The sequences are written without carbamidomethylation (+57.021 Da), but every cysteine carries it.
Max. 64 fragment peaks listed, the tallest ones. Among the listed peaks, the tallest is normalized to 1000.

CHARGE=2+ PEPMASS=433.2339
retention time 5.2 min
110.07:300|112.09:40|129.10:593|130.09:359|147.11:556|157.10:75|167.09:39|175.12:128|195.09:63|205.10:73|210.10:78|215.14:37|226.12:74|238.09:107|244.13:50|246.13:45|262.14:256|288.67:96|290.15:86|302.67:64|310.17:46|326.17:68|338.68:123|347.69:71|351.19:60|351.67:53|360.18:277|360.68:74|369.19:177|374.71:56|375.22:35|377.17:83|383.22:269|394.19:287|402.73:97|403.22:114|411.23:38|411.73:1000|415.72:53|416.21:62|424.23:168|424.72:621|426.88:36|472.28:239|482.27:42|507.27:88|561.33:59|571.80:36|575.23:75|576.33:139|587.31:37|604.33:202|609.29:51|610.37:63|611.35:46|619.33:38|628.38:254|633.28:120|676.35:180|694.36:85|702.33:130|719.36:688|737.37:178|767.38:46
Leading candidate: [+43.0058]-GHRPLDK (90%)
Mass error: -3.9 ppm
Share of listed intensity explained: 63%
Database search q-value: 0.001
Organism: Homo sapiens
Observed mass: 864.453 Da
Order not fixed by the main ion series: none
Peak annotations: 147.11 y1, 262.14 y2, 472.28 y4, 628.38 y5, 383.22 y6 2+, 238.09 b2, 394.19 b3, 246.13 b4 2+, 604.33 b5, 302.67 b5 2+, 719.36 b6, 360.18 b6 2+, 129.10 y1-H2O, 130.09 y1-NH3, 244.13 y2-H2O, 610.37 y5-H2O, 611.35 y5-NH3, 374.71 y6-NH3 2+, 377.17 b3-NH3, 587.31 b5-NH3, 702.33 b6-NH3, 351.67 b6-NH3 2+, 210.10 a2, 576.33 a5, 424.23 precursor-H2O 2+, 424.72 precursor-NH3 2+, 326.17 int(PLD), 482.27 int(RPLD), 110.07 H immonium, 112.09 R-NH3 immonium

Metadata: Material from Homo sapiens was analysed. Conditions of this sample: material: colon biopsy tissue; clinical group: severe ulcerative colitis; treatment: none (no infliximab history). The peptides come from proteins digested with trypsin. Run on Orbitrap Exploris 480, fragmented with HCD.